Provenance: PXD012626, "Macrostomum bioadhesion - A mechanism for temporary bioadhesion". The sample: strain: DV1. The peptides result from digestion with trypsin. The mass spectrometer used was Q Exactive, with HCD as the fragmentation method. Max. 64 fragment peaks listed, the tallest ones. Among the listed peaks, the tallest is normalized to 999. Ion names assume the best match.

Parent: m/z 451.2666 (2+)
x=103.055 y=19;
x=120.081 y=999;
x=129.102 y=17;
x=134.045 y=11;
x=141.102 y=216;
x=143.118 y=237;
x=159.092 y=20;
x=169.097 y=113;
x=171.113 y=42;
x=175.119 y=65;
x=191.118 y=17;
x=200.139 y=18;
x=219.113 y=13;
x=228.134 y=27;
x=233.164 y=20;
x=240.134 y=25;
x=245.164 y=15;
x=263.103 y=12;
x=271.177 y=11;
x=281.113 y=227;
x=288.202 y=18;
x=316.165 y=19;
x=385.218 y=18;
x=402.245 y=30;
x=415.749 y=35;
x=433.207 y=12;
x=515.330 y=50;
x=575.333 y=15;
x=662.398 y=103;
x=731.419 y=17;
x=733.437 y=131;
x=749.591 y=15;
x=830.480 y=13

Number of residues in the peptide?
8 residues in total.

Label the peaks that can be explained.
175.12 y1, 288.20 y2, 402.25 y3, 515.33 y4, 662.40 y5, 733.44 y6, 830.48 y7, 415.75 y7(2+), 169.10 b2, 240.13 b3, 271.18 y2-17, 385.22 y3-17, 141.10 a2, 191.12 int AF-28, 200.14 int IN-28, 219.11 int AF, 228.13 int IN, 316.17 int PAF, 120.08 imm. F

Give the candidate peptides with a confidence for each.
APAFINLR, 0.99

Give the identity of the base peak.
Assignment for m/z 120.081: imm. F, i.e. the immonium ion of phenylalanine.

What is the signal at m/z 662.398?
m/z 662.398 is identified as y5, representing the last 5 residues (FINLR), charge 1+.

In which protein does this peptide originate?
Calpain-3 (BOX15_Mlig019924g1, A0A267EIH1), residues 471 to 478; number of other genes with the same peptide: 4.